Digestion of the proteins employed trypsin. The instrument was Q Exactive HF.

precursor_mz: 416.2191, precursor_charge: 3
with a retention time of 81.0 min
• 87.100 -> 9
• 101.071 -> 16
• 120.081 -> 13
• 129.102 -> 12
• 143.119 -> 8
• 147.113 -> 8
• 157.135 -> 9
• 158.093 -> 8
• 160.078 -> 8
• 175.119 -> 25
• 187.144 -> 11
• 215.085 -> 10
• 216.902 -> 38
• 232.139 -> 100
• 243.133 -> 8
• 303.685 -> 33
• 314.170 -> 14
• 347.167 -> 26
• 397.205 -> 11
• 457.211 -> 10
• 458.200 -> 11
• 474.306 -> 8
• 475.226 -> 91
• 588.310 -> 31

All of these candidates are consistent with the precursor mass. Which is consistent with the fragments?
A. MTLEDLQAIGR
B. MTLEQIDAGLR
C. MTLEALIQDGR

Best fit: C

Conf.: almost certain
Ion assignments:
ion	m/z
Imm-Q	101.071
y1-NH3	158.093
y1	175.119
b2-H2O	215.085
y2	232.139
internal LE	243.133
internal LEA	314.170
y3	347.167
b4-H2O	457.211
y4-NH3	458.200
b4	475.226
y5	588.310